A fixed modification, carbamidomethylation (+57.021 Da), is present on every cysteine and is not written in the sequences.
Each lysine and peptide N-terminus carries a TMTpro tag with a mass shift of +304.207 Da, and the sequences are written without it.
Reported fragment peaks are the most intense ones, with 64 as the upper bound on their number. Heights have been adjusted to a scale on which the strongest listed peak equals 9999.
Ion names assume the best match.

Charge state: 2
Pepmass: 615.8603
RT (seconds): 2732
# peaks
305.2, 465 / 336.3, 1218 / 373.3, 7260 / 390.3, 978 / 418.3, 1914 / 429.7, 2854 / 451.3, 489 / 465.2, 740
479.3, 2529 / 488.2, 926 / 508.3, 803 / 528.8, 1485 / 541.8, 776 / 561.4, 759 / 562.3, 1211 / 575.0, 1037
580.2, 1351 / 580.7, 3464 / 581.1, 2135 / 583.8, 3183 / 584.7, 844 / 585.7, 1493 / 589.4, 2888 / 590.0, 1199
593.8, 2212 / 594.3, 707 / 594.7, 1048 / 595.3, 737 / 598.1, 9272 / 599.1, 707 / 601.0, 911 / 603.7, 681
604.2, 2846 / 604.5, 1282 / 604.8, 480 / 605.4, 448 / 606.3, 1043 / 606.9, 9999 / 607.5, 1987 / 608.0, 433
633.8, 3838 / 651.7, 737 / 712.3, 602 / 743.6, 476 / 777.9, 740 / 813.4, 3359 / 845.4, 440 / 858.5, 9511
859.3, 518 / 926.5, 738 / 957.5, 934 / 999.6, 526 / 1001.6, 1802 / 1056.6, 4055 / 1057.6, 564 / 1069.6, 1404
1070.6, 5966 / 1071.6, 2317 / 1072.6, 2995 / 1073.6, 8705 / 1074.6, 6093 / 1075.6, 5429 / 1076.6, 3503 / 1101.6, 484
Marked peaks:
| m/z | ion |
|---|---|
| 373.3 | y3 |
| 390.3 | a1 |
| 418.3 | b1 |
| 429.7 | b5^2 |
| 479.3 | b6^2 |
| 488.2 | y4 |
| 528.8 | b7^2 |
| 589.4 | b3-17 |
| 606.3 | b3 |
| 606.9 | parent-18^2 |
| 712.3 | y6 |
| 813.4 | y7 |
| 858.5 | b5 |
| 859.3 | b5 isotope |
| 957.5 | b6 |
| 1056.6 | b7 |
| 1057.6 | b7 isotope |
Top candidate: LTSHDVVR, very high, 99%
Mods: only the fixed ones
Theoretical neutral mass: 1229.7053 Da
Intensity explained: 36%
Taxon: Streptomyces formicae
Order not shown by the fragments: none

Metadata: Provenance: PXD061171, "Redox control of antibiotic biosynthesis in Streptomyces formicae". The specimen is from Streptomyces formicae. Experimental condition: material: whole-cell biomass; medium: SFM agar; time: 5 days growth. Digestion enzyme: trypsin. MS2 spectra: CID, acquired on Orbitrap Eclipse. MS2 resolution: low (0.5 m/z tolerance).